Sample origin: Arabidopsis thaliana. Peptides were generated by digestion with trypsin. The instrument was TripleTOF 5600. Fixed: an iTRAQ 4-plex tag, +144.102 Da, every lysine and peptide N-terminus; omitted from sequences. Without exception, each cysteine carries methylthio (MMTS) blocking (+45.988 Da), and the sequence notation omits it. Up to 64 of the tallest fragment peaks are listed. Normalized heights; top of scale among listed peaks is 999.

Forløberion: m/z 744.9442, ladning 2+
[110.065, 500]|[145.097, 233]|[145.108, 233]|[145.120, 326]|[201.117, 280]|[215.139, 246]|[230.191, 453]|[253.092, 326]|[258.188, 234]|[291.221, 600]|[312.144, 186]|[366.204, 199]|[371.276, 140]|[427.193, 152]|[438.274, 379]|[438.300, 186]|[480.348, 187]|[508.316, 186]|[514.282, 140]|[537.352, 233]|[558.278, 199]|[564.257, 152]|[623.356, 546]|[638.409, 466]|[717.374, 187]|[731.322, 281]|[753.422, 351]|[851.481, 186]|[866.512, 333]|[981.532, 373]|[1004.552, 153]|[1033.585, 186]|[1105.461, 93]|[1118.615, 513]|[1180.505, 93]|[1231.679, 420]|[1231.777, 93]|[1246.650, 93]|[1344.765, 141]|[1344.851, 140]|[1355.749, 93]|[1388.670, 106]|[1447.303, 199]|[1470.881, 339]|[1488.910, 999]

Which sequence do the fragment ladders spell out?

A precursor at m/z 744.9442 with charge 2+ means a neutral mass of 1487.874 Da.

With water plus a proton (19.018) as the starting point, the y ladder from the C-terminus reads:
y ion 537.352: +518.334 = a stretch of undetermined residues
y ion 638.409: +101.057 = T
y ion 753.422: +115.013 = D
y ion 866.512: +113.090 = L/I
y ion 981.532: +115.020 = D
y ion 1231.679: +250.147 = a gap that could be H + L/I
Last y ion to whole peptide (MH+): 257.20 = L/I with the terminal +144.10

b-ion ladder, read starting at the N-terminus, from a single proton (1.007):
b2 371.276: +370.269 = a mass that would fit L/I + L/I, after taking off the terminal +144.10
b4 623.356: +252.080 = a gap that could be D + H
b6 851.481: +228.125 = a gap that could be D + L/I, or E + V

Between the cleavages of b 371.276 and y 1231.679, by the precursor mass: 113.07 = L/I
Between the cleavages of b 371.276 and y 981.532, by the precursor mass: 137.08 = H

What the steps support is LLHDLDT(518.334 Da); they leave the rest open. Each L may be isoleucine.

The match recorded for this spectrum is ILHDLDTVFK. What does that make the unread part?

518.334 Da is VFK[iTRAQ4plex], whose residues add up to 518.334.
Its calculated mass is 1487.859 Da, and the precursor gives 1487.874.

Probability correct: 99%
Fragment annotation:
- y3 +VFK, 537.352
- y4 +T, 638.409
- y5 +D, 753.422
- y6 +L, 866.512
- y7 +D, 981.532
- y8 +H, 1118.615
- y9 +L, 1231.679
- b2 +IL, 371.276
- b4 +HD, 623.356
- b6 +LD, 851.481
- b8-H2O, 1033.585
- a3, 480.348
- tag ion, 145.108